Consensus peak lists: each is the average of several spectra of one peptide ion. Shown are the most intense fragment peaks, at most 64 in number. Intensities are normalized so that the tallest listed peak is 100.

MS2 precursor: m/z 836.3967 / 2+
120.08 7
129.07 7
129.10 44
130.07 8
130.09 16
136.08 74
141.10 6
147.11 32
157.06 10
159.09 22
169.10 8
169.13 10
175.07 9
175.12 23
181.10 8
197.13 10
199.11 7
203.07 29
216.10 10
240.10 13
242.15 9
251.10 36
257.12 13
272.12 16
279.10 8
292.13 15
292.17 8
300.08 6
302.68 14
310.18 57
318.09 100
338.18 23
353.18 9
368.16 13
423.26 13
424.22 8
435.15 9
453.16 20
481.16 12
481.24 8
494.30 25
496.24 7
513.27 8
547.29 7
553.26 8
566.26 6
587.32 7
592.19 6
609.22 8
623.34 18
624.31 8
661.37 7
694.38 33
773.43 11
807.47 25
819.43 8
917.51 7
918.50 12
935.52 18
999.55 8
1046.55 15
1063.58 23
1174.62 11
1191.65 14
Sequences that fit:
#1 SDDYQQQLAEAIYK (confident, 99%)
Modifications: none | Intensity explained: 70% | Bond coverage: 12 of 13 | Source protein: N-acetylmuramoyl-L-alanine amidase AmiB (amiB, P26365) | Protein positions: 397-410
Explained peaks: 129.10 = y1-H2O, 130.09 = y1-NH3, 136.08 = Y immonium, 147.11 = y1, 175.07 = a2, 203.07 = b2, 242.15 = int QL, 251.10 = int DY-CO, 257.12 = int QQ, 272.12 = int AEA, 279.10 = int DY, 292.13 = int YQ, 292.17 = y2-H2O, 300.08 = b3-H2O, 310.18 = y2, 318.09 = b3, 423.26 = y3, 453.16 = a4, 481.16 = b4, 494.30 = y4, 587.32 = y10-H2O++, 592.19 = b5-NH3, 609.22 = b5, 623.34 = y5, 694.38 = y6, 807.47 = y7, 917.51 = y8-H2O, 918.50 = y8-NH3, 935.52 = y8, 1046.55 = y9-NH3, 1063.58 = y9, 1174.62 = y10-NH3, 1191.65 = y10

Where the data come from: Organism of origin: Escherichia coli. Fragmentation = HCD.